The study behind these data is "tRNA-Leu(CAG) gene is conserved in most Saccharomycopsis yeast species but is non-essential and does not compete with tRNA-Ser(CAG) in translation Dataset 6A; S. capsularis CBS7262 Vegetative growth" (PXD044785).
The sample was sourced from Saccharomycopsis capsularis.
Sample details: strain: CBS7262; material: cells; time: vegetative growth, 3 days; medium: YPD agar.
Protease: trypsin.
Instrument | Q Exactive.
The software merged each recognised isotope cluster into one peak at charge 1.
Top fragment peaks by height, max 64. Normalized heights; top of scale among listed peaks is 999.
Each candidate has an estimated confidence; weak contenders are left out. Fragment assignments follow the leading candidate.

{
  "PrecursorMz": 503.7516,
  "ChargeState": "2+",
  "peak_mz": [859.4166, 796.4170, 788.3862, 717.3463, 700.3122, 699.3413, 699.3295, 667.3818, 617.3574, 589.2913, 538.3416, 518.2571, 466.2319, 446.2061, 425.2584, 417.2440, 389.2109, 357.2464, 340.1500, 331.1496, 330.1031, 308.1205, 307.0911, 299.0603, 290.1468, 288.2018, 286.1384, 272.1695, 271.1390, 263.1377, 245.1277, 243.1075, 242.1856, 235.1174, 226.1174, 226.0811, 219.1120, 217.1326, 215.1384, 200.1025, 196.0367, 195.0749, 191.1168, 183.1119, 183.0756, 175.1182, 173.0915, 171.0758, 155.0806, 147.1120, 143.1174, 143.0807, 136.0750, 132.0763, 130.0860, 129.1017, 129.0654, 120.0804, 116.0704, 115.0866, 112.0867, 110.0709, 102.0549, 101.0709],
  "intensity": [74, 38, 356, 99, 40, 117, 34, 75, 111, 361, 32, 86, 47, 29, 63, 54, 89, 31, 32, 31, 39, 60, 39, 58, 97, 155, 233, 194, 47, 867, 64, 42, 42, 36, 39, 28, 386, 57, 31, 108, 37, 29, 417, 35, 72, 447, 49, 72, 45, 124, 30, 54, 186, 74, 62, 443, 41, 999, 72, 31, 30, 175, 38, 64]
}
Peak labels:
- y(1) +R, 175.1182
- y(2) +I, 288.2018
- y(3) +E, 417.2440
- y(5) +SL, 617.3574
- b(2) +NQ, 243.1075
- b(2)-NH3, 226.0811
- Q immonium, 101.0709
- E immonium, 102.0549
- R-NH3 immonium, 112.0867
Proposed peptide: NQM(ox)SLEIR (prob. 90%)
Molecular formula: C40H71N13O15S
Cleavages seen: 5 of 7
Source protein: C-5 sterol desaturase (DASC09_022810, A0AAV5QJU5)
Neutral mass: 1005.489 Da
Residues the ladder does not order: N1-Q2, S4-L5